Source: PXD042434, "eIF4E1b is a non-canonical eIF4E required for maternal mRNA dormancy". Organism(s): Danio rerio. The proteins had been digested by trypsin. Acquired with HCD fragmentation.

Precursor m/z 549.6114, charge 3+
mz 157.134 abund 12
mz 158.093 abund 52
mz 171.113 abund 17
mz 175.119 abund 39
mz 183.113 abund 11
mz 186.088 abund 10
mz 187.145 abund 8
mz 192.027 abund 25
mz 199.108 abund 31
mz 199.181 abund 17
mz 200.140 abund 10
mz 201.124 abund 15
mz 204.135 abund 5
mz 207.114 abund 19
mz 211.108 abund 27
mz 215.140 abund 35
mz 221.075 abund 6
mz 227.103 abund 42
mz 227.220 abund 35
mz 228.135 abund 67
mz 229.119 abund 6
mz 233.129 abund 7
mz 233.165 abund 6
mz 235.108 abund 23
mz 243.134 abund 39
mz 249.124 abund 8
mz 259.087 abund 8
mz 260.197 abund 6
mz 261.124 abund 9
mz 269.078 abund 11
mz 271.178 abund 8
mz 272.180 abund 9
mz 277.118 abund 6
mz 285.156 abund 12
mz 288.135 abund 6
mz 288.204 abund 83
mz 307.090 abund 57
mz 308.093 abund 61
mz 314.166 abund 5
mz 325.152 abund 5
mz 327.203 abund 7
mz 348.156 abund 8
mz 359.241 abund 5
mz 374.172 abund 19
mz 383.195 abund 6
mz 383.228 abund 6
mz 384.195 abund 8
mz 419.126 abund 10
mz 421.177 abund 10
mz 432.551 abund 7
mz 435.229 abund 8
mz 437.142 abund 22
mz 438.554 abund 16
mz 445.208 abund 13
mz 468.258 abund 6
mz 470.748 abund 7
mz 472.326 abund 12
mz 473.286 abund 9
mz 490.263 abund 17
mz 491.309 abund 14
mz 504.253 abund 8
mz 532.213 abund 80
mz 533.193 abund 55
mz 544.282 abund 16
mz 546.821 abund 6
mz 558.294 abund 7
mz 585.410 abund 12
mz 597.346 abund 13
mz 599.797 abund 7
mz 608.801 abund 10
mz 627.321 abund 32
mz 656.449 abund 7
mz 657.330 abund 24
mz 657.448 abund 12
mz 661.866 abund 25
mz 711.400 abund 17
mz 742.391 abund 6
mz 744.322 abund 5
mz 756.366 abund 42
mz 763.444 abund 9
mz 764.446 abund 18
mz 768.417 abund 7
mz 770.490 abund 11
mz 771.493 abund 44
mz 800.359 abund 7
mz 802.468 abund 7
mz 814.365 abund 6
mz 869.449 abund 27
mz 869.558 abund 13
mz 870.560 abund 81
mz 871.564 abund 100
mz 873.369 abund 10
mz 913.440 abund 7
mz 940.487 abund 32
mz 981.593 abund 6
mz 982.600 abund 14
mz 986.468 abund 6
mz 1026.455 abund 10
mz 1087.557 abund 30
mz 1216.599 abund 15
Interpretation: GLYPEFAIEHSDLR
Confidence: confident, 99%
Molecular formula: C75H111N19O23 | Theoretical neutral mass: 1645.8100 Da | Precursor mass error: +1.4 ppm | Explained intensity: 28% | Backbone bonds with an ion: 11 of 13 | Organism: Danio rerio
Explained peaks: [(175.12, "y1+"), (288.20, "y2+"), (490.26, "y4+"), (627.32, "y5+"), (314.17, "y5++"), (756.37, "y6+"), (869.45, "y7+"), (435.23, "y7++"), (940.49, "y8+"), (470.75, "y8++"), (1087.56, "y9+"), (544.28, "y9++"), (1216.60, "y10+"), (608.80, "y10++"), (657.33, "y11++"), (438.55, "y11+++"), (171.11, "b2+"), (158.09, "y1-NH3+"), (271.18, "y2-NH3+"), (599.80, "y10-H2O++"), (348.16, "int(EFA)"), (374.17, "int(PEF)"), (445.21, "int(PEFA)"), (558.29, "int(PEFAI)")]